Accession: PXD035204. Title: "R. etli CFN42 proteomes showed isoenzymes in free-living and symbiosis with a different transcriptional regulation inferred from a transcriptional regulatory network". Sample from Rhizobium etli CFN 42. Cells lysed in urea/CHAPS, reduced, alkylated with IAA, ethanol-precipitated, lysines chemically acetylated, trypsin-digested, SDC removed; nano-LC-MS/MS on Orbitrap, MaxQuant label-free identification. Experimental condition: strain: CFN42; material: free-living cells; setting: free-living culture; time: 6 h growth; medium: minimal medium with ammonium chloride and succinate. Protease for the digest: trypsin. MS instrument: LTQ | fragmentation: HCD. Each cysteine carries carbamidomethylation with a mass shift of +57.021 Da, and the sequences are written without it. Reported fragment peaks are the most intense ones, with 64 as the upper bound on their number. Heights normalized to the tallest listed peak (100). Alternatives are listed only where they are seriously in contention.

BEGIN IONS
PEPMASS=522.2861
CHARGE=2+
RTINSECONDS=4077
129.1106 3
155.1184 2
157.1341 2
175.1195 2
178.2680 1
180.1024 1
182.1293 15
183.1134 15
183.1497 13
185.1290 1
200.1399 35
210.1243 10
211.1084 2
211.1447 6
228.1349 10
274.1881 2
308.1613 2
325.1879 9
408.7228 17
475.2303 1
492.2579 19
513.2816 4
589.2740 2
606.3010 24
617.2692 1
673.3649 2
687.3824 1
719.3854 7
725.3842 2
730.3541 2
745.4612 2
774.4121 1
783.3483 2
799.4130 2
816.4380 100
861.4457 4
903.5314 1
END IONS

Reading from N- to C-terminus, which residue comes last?
R, arginine.

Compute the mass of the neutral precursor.
1042.558 Da, obtained as 2 × (m/z − 1.00728).

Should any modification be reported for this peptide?
Negative.

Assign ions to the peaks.
y1 175.1195, internal PI-CO 183.1497, a2 200.1399, b2-H2O 210.1243, b2-NH3 211.1084, internal PI 211.1447, b2 228.1349, b3-NH3 308.1613, b3 325.1879, y7 2+ 408.7228, y4-NH3 475.2303, y4 492.2579, parent-H2O 2+ 513.2816, y5-NH3 589.2740, y5 606.3010, y6 719.3854, y7-NH3 799.4130, y7 816.4380

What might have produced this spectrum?
QVPINPYGR, probability 99%

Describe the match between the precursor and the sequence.
Calculated m/z 522.2853 implies an error of +1.6 ppm.

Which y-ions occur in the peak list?
y1, y4, y5, y6 and y7.

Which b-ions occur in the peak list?
b2 and b3.